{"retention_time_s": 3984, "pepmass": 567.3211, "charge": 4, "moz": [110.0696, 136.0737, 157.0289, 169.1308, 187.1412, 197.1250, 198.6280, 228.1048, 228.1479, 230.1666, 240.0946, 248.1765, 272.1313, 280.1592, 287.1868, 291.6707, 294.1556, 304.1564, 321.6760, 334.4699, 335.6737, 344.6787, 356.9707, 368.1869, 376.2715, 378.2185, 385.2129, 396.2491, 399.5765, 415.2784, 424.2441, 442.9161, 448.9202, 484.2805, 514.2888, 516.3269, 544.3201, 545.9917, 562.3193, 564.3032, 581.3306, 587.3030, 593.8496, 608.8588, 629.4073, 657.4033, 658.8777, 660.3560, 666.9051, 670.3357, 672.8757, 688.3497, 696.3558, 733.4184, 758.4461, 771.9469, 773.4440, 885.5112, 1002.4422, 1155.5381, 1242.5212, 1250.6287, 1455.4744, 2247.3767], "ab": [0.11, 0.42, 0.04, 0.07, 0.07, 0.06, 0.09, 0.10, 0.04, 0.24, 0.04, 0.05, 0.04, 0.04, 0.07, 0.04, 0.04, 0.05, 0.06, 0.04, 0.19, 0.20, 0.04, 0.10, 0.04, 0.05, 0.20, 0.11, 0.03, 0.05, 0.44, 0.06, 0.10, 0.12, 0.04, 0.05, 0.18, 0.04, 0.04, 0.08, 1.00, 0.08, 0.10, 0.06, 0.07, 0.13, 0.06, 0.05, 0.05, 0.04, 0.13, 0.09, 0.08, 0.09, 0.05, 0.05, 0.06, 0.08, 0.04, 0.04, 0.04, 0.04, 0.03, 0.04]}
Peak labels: y2 = 272.1313, y3 = 385.2129, y4 = 484.2805, y5 = 581.3306, y6 = 696.3558, y11^2+ = 733.4184, b1 = 287.1868, b2 = 424.2441, b3 = 587.3030, b3^2+ = 294.1556, b4 = 688.3497, b4^2+ = 344.6787, b8^2+ = 672.8757, b8^3+ = 448.9202, y3-NH3 = 368.1869, y5-NH3 = 564.3032, b4-H2O = 670.3357, b4-H2O^2+ = 335.6737, a2 = 396.2491, a4 = 660.3560, internal PV-CO = 169.1308, internal PV = 197.1250, internal GK[+229.1629] = 415.2784, internal GK[+229.1629]E = 544.3201, internal TIGK[+229.1629] = 629.4073, internal IGK[+229.1629]E = 657.4033, imm. H = 110.0696, imm. Y = 136.0737, whole tag = 230.1666
Suggested sequence: [+229.1629]-GHYTIGK[+229.1629]EIIDPVLD[-18.0106]R (85%)
Modifications: a TMT 6/10/11-plex tag on the N-terminus, a TMT 6/10/11-plex tag on K7 and dehydration on D15 | Chemical formula: C98[13C]8H170N24[15N]2O28 | Calculated monoisotopic mass: 2265.2887 Da | Explained intensity: 72% | Cleavages seen: 11 of 15 | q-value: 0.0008 | Protein match: Tubulin alpha-4A chain (Tuba4a, P68368) | Protein positions: 106-121 | Organism: Mus musculus | Residues whose order the peaks leave open: G6-E8, D15-R16

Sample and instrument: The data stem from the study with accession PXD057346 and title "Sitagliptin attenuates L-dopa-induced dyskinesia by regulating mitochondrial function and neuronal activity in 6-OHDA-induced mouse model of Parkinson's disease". Sample organism: Mus musculus. Striatal proteins digested on S-Trap with trypsin/LysC, TMT 11-plex labelled, pooled, high-pH reversed-phase fractionated into 24 fractions; nanoLC on C18 with Orbitrap Exploris 240 plus FAIMS Pro (CV -45/-60), HCD MS/MS. Conditions of this sample: run type: fraction series; material: striatum; mixed conditions: vehicle + L-dopa and sitagliptin + L-dopa; fraction: fraction 03. The protein sample was treated with trypsin for digestion. Fragmentation by HCD; spectra measured on Orbitrap Exploris 240.